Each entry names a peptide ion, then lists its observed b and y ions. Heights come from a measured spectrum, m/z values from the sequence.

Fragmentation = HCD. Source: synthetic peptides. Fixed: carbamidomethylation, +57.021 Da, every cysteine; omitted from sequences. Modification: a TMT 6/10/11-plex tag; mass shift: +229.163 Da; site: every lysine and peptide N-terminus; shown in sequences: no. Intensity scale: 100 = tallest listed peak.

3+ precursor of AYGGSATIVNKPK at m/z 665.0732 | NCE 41
301.207 37.01 <b1>
376.276 20.00 <y1>
415.797 5.00 <y3 2+>
464.271 15.00 <b2>
472.818 9.00 <y4 2+>
473.328 100.00 <y2>
521.292 8.00 <b3>
522.352 8.00 <y5 2+>
578.314 10.00 <b4>
578.895 3.00 <y6 2+>
629.418 3.00 <y7 2+>
665.346 18.01 <b5>
736.383 25.00 <b6>
736.964 2.00 <y10 2+>
760.945 8.00 <b11 2+>
765.474 4.00 <y11 2+>
830.586 6.00 <y3>
837.430 39.99 <b7>
847.006 5.00 <y12 2+>
944.629 14.00 <y4>
950.514 18.01 <b8>
1043.698 12.00 <y5>
1049.583 12.00 <b9>
1156.782 4.00 <y6>
1163.626 9.00 <b10>
1257.829 3.00 <y7>
1529.942 1.00 <y11>

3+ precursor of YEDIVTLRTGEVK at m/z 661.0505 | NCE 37
376.276 50.00 <y1>
393.234 18.99 <b1>
459.782 6.00 <y6 2+>
475.344 36.01 <y2>
516.324 8.00 <y7 2+>
522.276 16.00 <b2>
566.848 7.00 <y8 2+>
604.387 9.00 <y3>
610.348 18.99 <b8 2+>
616.382 8.00 <y9 2+>
637.303 100.00 <b3>
672.924 98.00 <y10 2+>
689.382 2.00 <b10 2+>
730.438 14.00 <y11 2+>
750.387 35.01 <b4>
753.904 18.01 <b11 2+>
762.456 37.99 <y5>
794.959 15.00 <y12 2+>
803.438 5.00 <b12 2+>
849.456 23.00 <b5>
918.557 1.00 <y6>
950.503 10.00 <b6>
1063.587 3.00 <b7>
1132.689 2.00 <y8>
1231.757 1.00 <y9>

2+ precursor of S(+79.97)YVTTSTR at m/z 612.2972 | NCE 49
175.119 100.00 <y1>
276.167 15.00 <y2>
363.199 9.00 <y3>
397.169 12.00 <b1>
464.246 11.00 <y4>
565.294 14.00 <y5>
659.300 7.00 <b3>
664.362 10.00 <y6>
827.426 7.00 <y7>

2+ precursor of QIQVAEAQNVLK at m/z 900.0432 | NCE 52
358.229 100.00 <b1>
376.276 14.00 <y1>
471.313 26.00 <b2>
489.360 6.00 <y2>
599.371 27.00 <b3>
698.440 7.00 <b4>
769.477 3.00 <b5>
898.520 2.00 <b6>

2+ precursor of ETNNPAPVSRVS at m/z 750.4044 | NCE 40
205.118 6.00 <y2>
358.208 2.00 <y7 2+>
359.213 49.00 <b1>
361.219 5.00 <y3>
448.251 9.00 <y4>
460.260 18.99 <b2>
547.320 3.00 <y5>
574.303 36.01 <b3>
644.373 31.01 <y6>
648.349 49.00 <b10 2+>
688.346 100.00 <b4>
697.883 10.00 <b11 2+>
715.410 7.00 <y7>
785.399 15.00 <b5>
812.462 50.00 <y8>
856.436 54.98 <b6>
926.505 11.00 <y9>
953.489 2.00 <b7>
1040.548 9.00 <y10>
1052.557 5.00 <b8>
1139.589 4.00 <b9>
1141.596 20.00 <y11>

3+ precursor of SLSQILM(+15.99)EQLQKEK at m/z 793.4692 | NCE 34
317.202 33.33 <b1>
376.276 100.00 <y1>
430.286 33.33 <b2>
505.318 33.33 <y2>
552.363 33.33 <y5 2+>
616.392 66.65 <y6 2+>
645.377 66.65 <b4>
758.461 66.65 <b5>
871.545 33.33 <b6>

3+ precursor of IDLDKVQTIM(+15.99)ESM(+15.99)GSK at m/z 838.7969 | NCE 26
458.281 50.00 <b2>
635.892 50.00 <b7 2+>
686.392 100.00 <b4>
742.958 100.00 <b9 2+>
880.997 50.00 <b11 2+>

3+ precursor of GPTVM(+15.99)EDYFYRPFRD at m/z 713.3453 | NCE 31
287.192 6.00 <b1>
345.688 1.00 <y5 2+>
427.219 2.00 <y6 2+>
485.292 5.00 <b3>
500.754 2.00 <y7 2+>
534.267 12.00 <y4>
582.285 100.00 <y8 2+>
584.361 16.00 <b4>
639.799 15.00 <y9 2+>
704.320 2.00 <y10 2+>
731.396 3.00 <b5>
802.884 3.00 <b11 2+>
860.439 2.00 <b6>
926.422 1.00 <y14 2+>
975.465 11.00 <b7>
1138.529 1.00 <b8>

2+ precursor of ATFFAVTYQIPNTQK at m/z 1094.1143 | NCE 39
301.207 37.01 <b1>
376.276 41.99 <y1>
402.255 48.00 <b2>
504.334 18.99 <y2>
549.323 47.00 <b3>
605.382 18.01 <y3>
661.369 2.00 <y9 2+>
696.392 58.01 <b4>
719.425 6.00 <y4>
767.429 68.02 <b5>
816.478 100.00 <y5>
866.497 33.01 <b6>
929.562 11.00 <y6>
967.545 17.00 <b7>
1057.620 3.00 <y7>
1130.608 4.00 <b8>
1220.684 2.00 <y8>
1258.667 11.00 <b9>
1321.731 3.00 <y9>
1371.751 2.00 <b10>